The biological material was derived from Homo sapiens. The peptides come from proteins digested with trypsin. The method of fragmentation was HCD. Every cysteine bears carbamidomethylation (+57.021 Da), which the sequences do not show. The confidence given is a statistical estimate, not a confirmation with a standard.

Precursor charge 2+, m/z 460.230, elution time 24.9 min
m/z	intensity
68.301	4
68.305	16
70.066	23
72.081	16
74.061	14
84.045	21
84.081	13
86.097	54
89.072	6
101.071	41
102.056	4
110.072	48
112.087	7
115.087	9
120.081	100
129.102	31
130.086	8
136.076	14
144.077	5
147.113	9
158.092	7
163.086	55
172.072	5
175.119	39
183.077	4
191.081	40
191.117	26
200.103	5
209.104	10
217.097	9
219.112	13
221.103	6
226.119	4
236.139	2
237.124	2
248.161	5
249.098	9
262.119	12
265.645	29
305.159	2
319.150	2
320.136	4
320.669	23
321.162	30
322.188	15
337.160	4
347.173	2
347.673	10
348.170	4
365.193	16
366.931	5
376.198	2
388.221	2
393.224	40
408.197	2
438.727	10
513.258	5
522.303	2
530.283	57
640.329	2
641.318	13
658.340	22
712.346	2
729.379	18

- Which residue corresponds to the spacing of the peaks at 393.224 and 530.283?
  Here the gap is 137.059, a match for histidine (H) with its residue mass of 137.059.

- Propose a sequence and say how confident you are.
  {"(+43.01)-FAQHAFR": "very high"}

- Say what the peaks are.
  175.119 is y1; 322.188 is y2; 393.224 is y3; 530.283 is y4; 265.645 is y4(2+); 658.340 is y5; 729.379 is y6; 365.193 is y6(2+); 191.081 is b1; 262.119 is b2; 158.092 is y1-NH3; 305.159 is y2-NH3; 376.198 is y3-NH3; 513.258 is y4-NH3; 641.318 is y5-NH3; 321.162 is y5-NH3(2+); 712.346 is y6-NH3; 163.086 is a1; 191.117 is int(AF-CO); 200.103 is int(AQ); 209.104 is int(HA); 219.112 is int(AF); 337.160 is int(AQH); 408.197 is int(AQHA); 84.045 is Imm-Q-NH3; 101.071 is Imm-Q; 110.072 is Imm-H; 112.087 is Imm-R-NH3; 120.081 is Imm-F

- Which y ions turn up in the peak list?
  y1, y2, y3, y4, y5 and y6.

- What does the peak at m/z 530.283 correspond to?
  mz=530.283; ion=y4; description=the last 4 residues (HAFR), charge 1+

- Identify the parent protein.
  Hippocalcin-like protein 4 (HPCAL4, Q9UM19), residues 64 to 70; it is shared, with other genes numbering 1.